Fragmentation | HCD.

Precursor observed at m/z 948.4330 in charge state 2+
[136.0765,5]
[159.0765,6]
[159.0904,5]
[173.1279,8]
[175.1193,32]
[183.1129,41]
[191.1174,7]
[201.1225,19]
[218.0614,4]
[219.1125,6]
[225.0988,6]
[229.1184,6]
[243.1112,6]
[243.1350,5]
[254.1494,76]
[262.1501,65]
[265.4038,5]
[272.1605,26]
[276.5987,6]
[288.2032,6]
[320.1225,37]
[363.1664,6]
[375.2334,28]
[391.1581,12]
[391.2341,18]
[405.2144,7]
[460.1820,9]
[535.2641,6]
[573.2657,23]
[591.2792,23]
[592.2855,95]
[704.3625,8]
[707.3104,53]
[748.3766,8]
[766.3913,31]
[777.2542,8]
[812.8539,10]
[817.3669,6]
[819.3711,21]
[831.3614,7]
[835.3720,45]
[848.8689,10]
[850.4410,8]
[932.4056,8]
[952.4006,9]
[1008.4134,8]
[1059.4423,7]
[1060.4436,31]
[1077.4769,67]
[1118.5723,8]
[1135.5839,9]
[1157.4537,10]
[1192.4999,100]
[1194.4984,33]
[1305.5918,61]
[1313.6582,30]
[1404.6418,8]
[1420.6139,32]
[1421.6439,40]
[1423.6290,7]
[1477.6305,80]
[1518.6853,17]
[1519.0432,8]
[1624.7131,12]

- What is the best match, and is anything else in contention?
  LSAFGDLDQNQDGC(cam)ISR
Certainty: firm, 99%
Alternatives: -

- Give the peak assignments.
  internal SA = 159.0765; a2 = 173.1279; y1 = 175.1193; b2-H2O = 183.1129; internal AF-CO = 191.1174; b2 = 201.1225; internal GC(cam) = 218.0614; internal AF = 219.1125; internal DL = 229.1184; b3-H2O = 254.1494; y2 = 262.1501; b3 = 272.1605; internal FGD = 320.1225; internal SAFG = 363.1664; y3 = 375.2334; internal AFGD = 391.1581; y4 = 535.2641; b6-H2O = 573.2657; b6 = 591.2792; y5 = 592.2855; b7 = 704.3625; y6 = 707.3104; y14 2+ = 812.8539; y7-H2O = 817.3669; y7 = 835.3720; y9-NH3 = 1060.4436; y9 = 1077.4769; y10 = 1192.4999; y11 = 1305.5918; y12 = 1420.6139; y13 = 1477.6305; y14 = 1624.7131